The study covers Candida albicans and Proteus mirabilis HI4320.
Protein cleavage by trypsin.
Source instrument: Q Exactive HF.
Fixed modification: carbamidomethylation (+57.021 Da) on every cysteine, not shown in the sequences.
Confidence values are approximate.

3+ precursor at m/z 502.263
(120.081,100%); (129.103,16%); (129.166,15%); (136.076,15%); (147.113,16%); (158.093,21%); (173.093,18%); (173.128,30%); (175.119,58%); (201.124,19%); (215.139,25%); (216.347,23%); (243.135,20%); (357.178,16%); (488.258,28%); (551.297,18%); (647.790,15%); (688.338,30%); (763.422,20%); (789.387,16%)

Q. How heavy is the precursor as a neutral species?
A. 1503.767 Da, calculated as (m/z − 1.00728) × 3.

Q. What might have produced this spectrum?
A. IENVFLTAEQANR
Assignment confidence: confident, 99%

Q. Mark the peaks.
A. 175.119: y1, 488.258: y4, 688.338: y6, 789.387: y7, 243.135: b2, 357.178: b3, 158.093: y1-NH3, 215.139: a2, 173.093: internal-TA, 120.081: immonium F

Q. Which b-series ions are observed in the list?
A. b2 and b3.

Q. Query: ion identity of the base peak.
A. Peak at m/z 120.081, assigned immonium F: the immonium ion of phenylalanine.

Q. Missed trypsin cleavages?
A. None present.

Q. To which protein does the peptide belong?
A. Aspartate carbamoyltransferase regulatory chain (pyrI, B4F2M1, Proteus mirabilis), residues 61 to 73.